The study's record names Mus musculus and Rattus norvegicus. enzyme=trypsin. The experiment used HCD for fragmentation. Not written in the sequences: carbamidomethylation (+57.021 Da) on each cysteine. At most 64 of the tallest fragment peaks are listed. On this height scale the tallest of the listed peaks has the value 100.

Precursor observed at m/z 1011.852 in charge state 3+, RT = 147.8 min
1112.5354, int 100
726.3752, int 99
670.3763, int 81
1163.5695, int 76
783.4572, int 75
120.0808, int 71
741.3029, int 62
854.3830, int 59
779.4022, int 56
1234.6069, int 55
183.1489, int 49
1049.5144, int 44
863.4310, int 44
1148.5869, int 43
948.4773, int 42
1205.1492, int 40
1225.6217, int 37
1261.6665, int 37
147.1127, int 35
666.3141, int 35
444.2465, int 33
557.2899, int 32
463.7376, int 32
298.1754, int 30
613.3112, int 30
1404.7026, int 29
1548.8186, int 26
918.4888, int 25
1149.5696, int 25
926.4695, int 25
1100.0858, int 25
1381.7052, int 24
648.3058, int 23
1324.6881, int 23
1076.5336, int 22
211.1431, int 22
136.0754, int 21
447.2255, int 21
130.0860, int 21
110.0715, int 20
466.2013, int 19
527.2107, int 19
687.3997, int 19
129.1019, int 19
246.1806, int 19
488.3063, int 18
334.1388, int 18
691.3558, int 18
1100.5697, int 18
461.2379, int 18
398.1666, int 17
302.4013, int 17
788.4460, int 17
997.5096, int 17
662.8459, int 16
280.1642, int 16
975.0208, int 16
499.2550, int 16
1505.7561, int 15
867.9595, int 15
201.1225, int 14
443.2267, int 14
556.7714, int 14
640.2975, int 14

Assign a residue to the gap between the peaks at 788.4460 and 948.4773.
The separation is 160.0313, consistent with cysteine (C) with carbamidomethylation at residue mass 160.0306.

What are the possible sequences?
  HDNVSILFADIVGFTGLASQCTAQELVK	near certain, 99%

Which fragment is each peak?
110.07 H immonium; 120.08 F immonium; 129.10 y1-H2O; 130.09 y1-NH3; 147.11 y1; 201.12 int SI; 246.18 y2; 334.14 int FAD; 447.23 int LFAD; 463.74 b8^2+; 466.20 b4; 488.31 y4; 499.26 b9^2+; 556.77 b10^2+; 613.31 b11^2+; 648.31 b6-H2O; 662.85 b12^2+; 666.31 b6; 670.38 y6-NH3; 687.40 y6; 691.36 b13^2+; 779.40 b7; 788.45 y7; 926.47 b8; 948.48 y8; 997.51 b9; 1076.53 y9; 1112.54 b10; 1163.57 y10; 1225.62 b11; 1234.61 y11; 1324.69 b12; 1381.71 b13; 1404.70 y13; 1505.76 y14

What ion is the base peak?
The m/z 1112.5354 peak is b10, meaning the first 10 residues (HDNVSILFAD), charge 1+.

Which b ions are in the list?
b4, b6, b7, b8, b9, b10, b11, b12 and b13.

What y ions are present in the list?
y1, y2, y4, y6, y7, y8, y9, y10, y11, y13 and y14.

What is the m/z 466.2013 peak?
Assignment for m/z 466.2013: b4, i.e. the first 4 residues (HDNV), charge 1+.